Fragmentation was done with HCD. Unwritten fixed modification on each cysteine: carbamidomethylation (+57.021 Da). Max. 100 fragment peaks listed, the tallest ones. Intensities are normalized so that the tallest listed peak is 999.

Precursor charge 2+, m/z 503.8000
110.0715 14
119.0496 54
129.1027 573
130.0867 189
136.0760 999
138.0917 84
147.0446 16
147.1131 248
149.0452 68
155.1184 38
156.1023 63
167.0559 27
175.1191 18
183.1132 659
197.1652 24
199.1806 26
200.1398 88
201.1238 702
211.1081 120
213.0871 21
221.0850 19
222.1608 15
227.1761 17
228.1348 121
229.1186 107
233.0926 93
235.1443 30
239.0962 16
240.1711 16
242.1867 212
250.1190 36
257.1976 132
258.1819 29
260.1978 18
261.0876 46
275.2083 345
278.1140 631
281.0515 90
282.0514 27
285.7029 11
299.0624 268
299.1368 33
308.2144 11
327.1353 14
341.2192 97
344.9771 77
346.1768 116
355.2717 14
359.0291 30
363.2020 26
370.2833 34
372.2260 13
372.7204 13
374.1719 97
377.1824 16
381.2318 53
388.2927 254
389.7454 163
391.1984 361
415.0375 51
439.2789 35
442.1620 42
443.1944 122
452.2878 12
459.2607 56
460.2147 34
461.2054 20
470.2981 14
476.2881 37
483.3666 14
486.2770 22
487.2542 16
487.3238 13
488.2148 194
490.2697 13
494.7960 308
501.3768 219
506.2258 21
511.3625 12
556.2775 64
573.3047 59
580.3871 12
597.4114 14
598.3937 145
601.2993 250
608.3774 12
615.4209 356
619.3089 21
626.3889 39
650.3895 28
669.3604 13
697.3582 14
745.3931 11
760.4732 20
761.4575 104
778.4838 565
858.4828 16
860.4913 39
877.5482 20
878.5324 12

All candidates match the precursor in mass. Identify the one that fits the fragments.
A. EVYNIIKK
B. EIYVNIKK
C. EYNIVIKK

A, i.e. EVYNIIKK. Tally of matched b and y ions: 14 for A, 7 for B and 7 for C.

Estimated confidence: 99%
Fragment ions: y1-18 (129.1027); y1-17 (130.0867); imm. Y (136.0760); y1 (147.1131); internal-II-28 (199.1806); internal-NI-28 (200.1398); a2 (201.1238); b2-18 (211.1081); internal-II (227.1761); internal-NI (228.1348); b2 (229.1186); internal-IK (242.1867); internal-YN-28 (250.1190); y2-18 (257.1976); y2-17 (258.1819); y2 (275.2083); internal-YN (278.1140); y5^2 (308.2144); internal-NII (341.2192); internal-IIK (355.2717); y3-18 (370.2833); b3-18 (374.1719); internal-VYN (377.1824); y6-17^2 (381.2318); y3 (388.2927); y6^2 (389.7454); internal-YNI (391.1984); y7^2 (439.2789); y4-18 (483.3666); b4-18 (488.2148); internal-VYNI (490.2697); p-18^2 (494.7960); y4 (501.3768); b4 (506.2258); y5-17 (598.3937); b5-18 (601.2993); y5 (615.4209); b5 (619.3089); y6-17 (761.4575); y6 (778.4838); b7 (860.4913); y7 (877.5482)